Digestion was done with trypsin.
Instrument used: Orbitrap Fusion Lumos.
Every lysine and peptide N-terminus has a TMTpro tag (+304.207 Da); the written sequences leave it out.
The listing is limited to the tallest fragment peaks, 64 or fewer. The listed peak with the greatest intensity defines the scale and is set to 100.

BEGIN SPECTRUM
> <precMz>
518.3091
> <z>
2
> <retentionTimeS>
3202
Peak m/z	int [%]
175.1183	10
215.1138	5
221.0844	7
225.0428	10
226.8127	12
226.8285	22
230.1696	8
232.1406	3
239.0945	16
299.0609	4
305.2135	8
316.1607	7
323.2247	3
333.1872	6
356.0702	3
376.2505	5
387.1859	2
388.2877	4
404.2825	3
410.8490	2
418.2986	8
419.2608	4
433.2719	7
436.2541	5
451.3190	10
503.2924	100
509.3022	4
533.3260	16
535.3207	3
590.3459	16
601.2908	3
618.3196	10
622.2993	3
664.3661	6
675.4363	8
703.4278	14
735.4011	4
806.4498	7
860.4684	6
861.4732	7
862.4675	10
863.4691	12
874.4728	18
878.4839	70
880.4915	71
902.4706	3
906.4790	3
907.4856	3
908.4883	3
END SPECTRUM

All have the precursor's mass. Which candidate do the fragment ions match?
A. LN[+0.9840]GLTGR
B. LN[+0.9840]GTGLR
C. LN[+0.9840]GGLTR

The answer is A.

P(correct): 99%
Labelled peaks:
175.1183	y(1)+
232.1406	y(2)+
333.1872	y(3)+
503.2924	y(5)+
618.3196	y(6)+
418.2986	b(1)+
533.3260	b(2)+
590.3459	b(3)+
703.4278	b(4)+
215.1138	y(2)-NH3+
316.1607	y(3)-NH3+
601.2908	y(6)-NH3+
675.4363	a(4)+
509.3022	precursor-H2O++
387.1859	int. N[+0.9840]GLT
305.2135	whole tag